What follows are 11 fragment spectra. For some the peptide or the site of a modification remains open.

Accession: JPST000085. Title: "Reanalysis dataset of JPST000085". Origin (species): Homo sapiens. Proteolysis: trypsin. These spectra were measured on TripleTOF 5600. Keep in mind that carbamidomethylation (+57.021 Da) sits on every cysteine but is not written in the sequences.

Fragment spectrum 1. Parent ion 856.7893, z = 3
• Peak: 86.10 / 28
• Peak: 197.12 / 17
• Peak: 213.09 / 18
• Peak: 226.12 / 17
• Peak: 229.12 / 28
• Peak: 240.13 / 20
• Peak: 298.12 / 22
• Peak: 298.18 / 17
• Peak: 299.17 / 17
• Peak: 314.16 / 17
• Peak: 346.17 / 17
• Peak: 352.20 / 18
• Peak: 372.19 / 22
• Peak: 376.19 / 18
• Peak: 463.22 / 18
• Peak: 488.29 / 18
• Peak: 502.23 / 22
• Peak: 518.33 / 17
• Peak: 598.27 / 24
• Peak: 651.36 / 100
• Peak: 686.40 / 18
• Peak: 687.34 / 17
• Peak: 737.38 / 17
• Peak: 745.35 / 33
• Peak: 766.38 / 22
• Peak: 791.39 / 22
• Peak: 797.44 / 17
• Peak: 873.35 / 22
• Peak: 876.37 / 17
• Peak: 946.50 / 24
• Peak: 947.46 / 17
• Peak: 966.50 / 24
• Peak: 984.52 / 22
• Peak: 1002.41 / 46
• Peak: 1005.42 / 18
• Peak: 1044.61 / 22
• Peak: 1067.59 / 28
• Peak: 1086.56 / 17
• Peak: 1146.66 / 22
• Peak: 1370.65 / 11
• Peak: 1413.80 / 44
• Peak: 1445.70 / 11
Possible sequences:
- QTITESSSLLLSQLTSLDPQGPPR - low, 60%
- another sequence or form - low, 40%
Identified fragments: y6 651.36; immonium L/I 86.10; y18-NH3^2+ 946.50; y9 966.50; y7 766.38; y3-NH3 352.20; b9 947.46

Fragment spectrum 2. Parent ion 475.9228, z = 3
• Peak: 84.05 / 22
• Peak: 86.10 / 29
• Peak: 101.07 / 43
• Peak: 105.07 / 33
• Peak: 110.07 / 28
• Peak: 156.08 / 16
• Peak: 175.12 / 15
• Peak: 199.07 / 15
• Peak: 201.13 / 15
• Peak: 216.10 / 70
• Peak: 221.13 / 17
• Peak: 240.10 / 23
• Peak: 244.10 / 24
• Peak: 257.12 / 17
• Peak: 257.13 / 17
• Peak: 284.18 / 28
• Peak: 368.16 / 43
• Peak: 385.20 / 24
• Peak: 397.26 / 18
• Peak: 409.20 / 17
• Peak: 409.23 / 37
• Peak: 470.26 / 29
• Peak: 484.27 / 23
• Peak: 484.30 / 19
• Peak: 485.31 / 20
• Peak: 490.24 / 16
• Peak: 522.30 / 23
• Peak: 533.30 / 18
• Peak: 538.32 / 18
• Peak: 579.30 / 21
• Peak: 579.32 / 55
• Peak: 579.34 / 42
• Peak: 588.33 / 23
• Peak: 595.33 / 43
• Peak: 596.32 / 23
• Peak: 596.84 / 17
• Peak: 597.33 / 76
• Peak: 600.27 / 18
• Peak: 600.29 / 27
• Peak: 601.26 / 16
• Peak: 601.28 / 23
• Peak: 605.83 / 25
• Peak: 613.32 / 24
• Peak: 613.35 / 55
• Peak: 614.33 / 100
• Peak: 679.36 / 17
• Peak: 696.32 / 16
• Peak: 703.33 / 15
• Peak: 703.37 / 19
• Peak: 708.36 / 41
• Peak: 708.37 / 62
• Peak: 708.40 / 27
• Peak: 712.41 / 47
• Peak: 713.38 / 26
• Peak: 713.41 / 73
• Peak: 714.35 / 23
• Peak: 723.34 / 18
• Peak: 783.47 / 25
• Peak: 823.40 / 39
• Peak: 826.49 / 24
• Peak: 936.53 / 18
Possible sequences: unassigned

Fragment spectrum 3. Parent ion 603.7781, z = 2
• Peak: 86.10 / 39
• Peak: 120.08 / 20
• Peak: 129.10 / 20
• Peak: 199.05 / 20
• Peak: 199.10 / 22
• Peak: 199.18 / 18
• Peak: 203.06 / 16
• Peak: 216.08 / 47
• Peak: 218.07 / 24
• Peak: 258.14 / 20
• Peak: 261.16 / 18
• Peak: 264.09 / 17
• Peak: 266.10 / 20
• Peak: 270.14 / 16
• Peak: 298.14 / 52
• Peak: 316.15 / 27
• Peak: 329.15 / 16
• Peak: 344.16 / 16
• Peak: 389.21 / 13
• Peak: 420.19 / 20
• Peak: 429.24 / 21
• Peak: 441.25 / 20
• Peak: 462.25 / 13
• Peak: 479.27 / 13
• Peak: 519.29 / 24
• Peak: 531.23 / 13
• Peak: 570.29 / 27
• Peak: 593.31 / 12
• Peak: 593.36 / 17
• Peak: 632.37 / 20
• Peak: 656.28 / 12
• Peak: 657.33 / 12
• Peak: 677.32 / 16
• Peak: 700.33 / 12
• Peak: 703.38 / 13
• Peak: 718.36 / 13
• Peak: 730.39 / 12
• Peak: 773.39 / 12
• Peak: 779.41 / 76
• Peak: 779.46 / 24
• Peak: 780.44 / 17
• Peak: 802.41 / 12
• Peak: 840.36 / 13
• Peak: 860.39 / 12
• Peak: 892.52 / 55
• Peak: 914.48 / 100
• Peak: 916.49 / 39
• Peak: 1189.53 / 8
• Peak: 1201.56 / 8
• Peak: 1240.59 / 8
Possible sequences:
- KEACNVESNR - low, 45%
- another sequence or form - low, 55%
Identified fragments: b2 258.14; y6 718.36; y6-H2O 700.33

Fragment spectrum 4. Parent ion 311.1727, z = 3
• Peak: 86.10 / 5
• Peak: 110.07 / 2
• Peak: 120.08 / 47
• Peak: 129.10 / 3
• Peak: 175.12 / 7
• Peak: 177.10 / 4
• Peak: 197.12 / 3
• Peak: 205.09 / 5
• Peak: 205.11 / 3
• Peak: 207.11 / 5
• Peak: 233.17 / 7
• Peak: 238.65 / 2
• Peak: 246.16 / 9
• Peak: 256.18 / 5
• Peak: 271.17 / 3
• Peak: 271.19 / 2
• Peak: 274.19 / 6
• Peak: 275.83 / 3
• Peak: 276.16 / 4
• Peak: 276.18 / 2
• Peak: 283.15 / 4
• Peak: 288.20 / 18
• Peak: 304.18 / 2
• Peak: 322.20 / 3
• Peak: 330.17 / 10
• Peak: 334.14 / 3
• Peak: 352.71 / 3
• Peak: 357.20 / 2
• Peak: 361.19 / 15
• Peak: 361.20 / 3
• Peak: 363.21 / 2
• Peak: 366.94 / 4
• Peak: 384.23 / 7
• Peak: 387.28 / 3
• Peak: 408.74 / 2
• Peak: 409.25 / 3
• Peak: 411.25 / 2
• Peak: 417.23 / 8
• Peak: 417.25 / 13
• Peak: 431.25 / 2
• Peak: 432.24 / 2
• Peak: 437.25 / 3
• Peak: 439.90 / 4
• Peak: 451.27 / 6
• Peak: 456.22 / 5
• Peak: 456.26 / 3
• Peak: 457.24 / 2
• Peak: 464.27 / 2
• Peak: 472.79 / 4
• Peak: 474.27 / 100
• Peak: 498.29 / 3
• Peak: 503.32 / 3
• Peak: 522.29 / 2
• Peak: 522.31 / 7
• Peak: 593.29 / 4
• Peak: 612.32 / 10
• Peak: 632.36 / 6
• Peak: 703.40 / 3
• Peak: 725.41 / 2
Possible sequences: unassigned

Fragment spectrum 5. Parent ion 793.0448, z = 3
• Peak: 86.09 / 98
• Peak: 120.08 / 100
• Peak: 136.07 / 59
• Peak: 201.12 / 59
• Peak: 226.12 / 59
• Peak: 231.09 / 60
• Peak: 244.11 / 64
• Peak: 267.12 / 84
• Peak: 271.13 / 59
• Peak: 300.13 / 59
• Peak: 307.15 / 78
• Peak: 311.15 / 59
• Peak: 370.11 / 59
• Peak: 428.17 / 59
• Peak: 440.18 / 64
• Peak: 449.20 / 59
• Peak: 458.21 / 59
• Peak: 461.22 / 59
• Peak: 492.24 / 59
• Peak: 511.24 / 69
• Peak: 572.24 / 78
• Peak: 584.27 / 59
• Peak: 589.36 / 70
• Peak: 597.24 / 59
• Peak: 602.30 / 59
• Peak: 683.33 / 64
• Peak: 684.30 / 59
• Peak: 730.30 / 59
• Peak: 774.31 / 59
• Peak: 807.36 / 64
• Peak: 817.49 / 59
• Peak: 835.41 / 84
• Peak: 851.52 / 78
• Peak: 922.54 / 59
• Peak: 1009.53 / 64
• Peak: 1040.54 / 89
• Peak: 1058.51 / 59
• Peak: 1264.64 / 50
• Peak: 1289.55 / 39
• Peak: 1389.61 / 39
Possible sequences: no reliable match

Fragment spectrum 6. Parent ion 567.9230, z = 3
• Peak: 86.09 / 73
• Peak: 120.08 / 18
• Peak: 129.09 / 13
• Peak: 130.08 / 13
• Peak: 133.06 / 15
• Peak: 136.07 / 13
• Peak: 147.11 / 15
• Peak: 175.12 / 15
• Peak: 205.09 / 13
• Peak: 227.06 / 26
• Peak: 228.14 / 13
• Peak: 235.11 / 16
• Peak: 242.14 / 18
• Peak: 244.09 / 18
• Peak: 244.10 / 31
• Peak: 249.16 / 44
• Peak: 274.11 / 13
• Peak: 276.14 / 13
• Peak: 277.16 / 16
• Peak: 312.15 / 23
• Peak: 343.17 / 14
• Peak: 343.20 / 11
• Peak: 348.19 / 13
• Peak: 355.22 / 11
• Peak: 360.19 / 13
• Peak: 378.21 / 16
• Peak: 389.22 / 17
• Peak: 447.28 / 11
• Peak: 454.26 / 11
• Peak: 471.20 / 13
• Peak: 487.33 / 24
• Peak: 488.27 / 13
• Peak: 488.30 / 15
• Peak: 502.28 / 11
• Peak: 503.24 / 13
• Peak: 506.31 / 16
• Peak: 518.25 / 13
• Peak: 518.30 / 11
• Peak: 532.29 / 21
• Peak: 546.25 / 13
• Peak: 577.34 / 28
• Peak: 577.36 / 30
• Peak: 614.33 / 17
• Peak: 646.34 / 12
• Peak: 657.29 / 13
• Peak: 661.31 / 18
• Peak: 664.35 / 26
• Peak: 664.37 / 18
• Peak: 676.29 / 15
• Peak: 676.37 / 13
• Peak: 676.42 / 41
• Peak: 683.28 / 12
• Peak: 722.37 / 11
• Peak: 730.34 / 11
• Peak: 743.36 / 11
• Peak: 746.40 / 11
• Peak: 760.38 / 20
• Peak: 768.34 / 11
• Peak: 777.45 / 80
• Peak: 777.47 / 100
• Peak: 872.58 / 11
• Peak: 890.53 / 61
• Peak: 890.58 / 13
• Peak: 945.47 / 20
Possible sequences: unknown

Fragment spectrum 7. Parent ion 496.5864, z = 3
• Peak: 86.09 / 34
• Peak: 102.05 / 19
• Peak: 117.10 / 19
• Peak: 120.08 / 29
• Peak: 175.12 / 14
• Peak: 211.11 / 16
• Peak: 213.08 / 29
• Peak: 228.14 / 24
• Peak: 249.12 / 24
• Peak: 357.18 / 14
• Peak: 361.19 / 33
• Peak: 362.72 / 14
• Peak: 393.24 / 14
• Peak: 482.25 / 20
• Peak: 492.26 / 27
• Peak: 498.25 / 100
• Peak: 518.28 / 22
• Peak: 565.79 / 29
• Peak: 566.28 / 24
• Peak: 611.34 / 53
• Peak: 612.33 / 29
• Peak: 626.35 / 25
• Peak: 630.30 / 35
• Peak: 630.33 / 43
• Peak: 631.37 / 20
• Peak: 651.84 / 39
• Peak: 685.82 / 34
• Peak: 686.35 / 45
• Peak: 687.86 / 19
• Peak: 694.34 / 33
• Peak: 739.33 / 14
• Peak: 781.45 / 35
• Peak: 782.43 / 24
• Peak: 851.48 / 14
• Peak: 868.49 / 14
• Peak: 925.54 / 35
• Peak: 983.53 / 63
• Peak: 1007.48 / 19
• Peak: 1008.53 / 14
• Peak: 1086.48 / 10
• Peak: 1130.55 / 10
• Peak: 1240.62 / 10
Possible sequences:
- VQEFDSGLLHWR with an M+1 precursor - high, 90%
Identified fragments: y3 498.25; y4 611.34; y10^2+ 630.30; y6 781.45; y11-NH3^2+ 685.82; y2 361.19; y11^2+ 694.34; immonium F 120.08; y9^2+ 565.79; y8^2+ 492.26; b2 228.14; immonium E 102.05; y1 175.12; y7 868.49; b3 357.18; y5^2+ 362.72

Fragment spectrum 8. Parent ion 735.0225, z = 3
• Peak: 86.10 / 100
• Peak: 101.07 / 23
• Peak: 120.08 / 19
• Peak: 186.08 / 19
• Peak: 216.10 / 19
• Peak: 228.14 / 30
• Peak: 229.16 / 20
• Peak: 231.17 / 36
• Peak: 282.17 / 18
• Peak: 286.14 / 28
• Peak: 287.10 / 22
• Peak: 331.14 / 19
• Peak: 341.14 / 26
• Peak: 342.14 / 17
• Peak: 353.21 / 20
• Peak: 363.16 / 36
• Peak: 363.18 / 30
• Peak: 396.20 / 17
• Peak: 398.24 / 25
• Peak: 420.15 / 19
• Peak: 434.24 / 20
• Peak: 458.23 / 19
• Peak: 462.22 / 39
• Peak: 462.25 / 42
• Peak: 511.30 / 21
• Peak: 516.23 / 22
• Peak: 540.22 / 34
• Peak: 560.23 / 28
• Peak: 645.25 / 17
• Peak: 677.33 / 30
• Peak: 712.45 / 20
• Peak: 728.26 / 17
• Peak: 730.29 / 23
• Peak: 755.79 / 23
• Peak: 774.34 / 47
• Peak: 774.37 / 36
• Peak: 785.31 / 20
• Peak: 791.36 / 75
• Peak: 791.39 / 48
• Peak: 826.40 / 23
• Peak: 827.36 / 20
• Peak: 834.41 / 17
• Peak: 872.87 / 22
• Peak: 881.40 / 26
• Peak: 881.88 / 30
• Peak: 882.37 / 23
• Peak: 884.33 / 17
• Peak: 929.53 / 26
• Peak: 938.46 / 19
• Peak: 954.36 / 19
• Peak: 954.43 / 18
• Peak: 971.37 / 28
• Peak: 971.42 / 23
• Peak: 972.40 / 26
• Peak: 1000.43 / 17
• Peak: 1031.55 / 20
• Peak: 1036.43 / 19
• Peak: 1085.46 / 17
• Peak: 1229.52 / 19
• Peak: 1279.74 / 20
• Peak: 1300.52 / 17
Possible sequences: none found

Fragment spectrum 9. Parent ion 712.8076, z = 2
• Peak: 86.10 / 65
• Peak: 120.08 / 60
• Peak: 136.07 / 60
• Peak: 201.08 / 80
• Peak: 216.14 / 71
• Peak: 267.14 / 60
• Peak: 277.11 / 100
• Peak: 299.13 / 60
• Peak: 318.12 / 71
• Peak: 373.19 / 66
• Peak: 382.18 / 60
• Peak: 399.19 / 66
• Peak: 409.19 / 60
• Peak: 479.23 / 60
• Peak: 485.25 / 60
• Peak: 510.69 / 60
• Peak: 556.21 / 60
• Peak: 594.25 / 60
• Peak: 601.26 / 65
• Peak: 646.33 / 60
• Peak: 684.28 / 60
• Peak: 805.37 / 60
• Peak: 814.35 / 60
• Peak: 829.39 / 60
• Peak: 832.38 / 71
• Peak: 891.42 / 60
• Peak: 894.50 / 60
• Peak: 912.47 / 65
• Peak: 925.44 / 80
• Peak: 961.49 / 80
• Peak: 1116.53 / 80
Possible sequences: not identified

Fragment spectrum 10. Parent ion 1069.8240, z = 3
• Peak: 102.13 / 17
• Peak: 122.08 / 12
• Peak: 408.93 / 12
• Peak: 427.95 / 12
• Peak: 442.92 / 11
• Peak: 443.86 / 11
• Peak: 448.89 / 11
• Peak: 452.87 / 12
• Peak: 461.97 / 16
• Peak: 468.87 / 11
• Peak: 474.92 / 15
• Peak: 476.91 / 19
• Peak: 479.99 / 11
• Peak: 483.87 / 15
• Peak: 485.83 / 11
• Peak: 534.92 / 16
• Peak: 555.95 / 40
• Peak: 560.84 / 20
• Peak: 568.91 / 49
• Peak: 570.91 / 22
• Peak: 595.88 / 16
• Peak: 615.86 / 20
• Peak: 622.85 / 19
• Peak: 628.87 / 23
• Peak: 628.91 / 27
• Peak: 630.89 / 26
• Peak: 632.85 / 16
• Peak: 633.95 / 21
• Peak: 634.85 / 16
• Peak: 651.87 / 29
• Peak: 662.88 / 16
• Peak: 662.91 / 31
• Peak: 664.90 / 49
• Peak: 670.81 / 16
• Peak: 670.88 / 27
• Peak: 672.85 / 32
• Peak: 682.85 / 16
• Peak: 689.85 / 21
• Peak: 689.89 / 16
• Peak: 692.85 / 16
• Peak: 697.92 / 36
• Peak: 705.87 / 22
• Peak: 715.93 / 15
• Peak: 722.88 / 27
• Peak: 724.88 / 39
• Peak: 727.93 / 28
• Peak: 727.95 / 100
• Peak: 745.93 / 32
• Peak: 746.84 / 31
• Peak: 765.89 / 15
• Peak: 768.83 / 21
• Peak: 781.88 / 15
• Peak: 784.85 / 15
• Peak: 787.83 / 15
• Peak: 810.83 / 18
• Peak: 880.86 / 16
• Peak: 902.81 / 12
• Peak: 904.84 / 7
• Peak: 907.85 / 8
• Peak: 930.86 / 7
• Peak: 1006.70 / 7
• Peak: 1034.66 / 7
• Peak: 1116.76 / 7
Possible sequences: none found

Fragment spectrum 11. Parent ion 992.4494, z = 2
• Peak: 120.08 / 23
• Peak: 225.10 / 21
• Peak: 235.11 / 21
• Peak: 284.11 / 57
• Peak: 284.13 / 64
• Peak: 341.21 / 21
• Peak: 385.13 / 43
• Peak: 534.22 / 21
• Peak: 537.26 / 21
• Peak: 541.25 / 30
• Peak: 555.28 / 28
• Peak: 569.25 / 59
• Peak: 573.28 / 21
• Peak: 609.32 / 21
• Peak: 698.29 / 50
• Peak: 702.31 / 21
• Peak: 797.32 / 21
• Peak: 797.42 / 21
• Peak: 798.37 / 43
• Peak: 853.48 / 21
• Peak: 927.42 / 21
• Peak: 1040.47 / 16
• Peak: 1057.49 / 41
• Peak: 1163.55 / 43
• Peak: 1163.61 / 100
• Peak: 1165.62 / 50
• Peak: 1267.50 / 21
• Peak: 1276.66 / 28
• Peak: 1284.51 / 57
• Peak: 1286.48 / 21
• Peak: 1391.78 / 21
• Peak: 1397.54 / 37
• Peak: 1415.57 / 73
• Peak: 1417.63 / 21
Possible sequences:
- (pyro)-QLCPTDKTMEFGRDFR - low, 60%
- another sequence or form - low, 40%
Identified fragments: b6 698.29; y8 1057.49; b8 927.42; b9-H2O 1040.47